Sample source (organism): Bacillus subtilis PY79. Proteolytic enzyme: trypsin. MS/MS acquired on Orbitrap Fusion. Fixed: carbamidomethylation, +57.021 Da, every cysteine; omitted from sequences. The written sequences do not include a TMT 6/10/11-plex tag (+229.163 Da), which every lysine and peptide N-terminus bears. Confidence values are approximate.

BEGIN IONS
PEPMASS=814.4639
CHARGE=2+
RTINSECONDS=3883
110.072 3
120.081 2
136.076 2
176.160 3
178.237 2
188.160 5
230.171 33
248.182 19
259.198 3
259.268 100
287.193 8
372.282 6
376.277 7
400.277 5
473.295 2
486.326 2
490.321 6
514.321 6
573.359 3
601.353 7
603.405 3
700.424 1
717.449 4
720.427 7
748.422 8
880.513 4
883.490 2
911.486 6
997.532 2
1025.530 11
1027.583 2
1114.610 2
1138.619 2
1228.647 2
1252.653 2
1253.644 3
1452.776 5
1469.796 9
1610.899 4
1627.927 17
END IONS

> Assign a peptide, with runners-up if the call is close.
#1 GINSFYNLNK (confident)

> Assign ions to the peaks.
* 120.081 = imm F
* 136.076 = imm Y
* 230.171 = cleaved tag
* 259.198 = a1
* 287.193 = b1
* 372.282 = a2
* 376.277 = y1
* 400.277 = b2
* 473.295 = y2-NH3
* 486.326 = a3
* 490.321 = y2
* 514.321 = b3
* 573.359 = a4
* 601.353 = b4
* 603.405 = y3
* 700.424 = y4-NH3
* 717.449 = y4
* 720.427 = a5
* 748.422 = b5
* 880.513 = y5
* 883.490 = a6
* 911.486 = b6
* 997.532 = a7
* 1025.530 = b7
* 1027.583 = y6
* 1114.610 = y7
* 1138.619 = b8
* 1228.647 = y8
* 1252.653 = b9
* 1627.927 = p

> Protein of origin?
Enolase (eno, P37869), residues 421 to 430.

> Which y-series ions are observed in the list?
y1, y2, y3, y4, y5, y6, y7 and y8.

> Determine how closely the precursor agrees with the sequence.
Referenced to the computed m/z of 814.4640, the error is -0.2 ppm.

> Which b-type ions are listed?
b1, b2, b3, b4, b5, b6, b7, b8 and b9.